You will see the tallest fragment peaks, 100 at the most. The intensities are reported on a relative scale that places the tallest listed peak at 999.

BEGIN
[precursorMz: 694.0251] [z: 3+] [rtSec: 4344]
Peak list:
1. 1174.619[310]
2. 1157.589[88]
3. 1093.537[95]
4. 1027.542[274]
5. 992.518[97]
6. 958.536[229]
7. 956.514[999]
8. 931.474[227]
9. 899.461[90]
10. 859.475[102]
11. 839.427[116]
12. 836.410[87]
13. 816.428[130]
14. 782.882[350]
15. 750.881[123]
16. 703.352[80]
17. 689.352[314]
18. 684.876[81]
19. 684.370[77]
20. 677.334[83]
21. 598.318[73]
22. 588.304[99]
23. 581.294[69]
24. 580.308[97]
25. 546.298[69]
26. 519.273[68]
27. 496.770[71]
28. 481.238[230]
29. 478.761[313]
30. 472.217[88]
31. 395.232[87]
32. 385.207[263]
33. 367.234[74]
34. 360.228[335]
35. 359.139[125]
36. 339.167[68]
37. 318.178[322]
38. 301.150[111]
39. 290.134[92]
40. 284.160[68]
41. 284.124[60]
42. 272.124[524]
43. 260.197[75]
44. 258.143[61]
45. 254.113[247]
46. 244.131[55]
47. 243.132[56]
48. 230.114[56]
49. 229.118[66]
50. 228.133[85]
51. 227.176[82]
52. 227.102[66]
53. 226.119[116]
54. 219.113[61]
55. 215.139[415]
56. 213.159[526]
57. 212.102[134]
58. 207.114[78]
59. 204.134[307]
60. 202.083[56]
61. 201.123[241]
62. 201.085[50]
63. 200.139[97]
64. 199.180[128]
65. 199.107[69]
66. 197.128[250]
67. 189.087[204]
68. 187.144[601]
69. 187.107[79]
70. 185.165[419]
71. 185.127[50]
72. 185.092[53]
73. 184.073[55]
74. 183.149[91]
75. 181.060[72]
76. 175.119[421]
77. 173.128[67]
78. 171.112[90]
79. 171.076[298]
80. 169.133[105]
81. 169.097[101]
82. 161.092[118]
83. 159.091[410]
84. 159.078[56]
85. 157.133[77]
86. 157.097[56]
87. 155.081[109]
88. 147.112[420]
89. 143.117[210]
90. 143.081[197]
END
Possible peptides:
1. TSTILPNM[Oxidation]IGHTFAVYNGK (near certain)
PTMs: oxidation on M8 | Elemental formula: C93H146N24O28S | Calculated mass: 2079.0459 Da | Backbone bonds with an ion: 12 of 18 | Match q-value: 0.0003 | Observed mass: 2079.053 Da
Peak identities:
ion	m/z
y1	147.112
a2	161.092
b2-H2O	171.076
y2-NH3	187.107
b2	189.087
y2	204.134
b3-H2O	272.124
b3	290.134
y3-NH3	301.150
y3	318.178
int PNM[Oxidation]	359.139
b4-H2O	385.207
y4	481.238
y5	580.308
y12^2+	677.334
b14^2+	750.881
y14^2+	782.882
y15^2+	839.427
y8	899.461
y10	1093.537

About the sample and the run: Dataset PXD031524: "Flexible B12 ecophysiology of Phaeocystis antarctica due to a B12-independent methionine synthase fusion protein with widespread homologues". The sample was obtained from Phaeocystis antarctica. The peptides result from digestion with trypsin. Analysis was carried out on Q Exactive.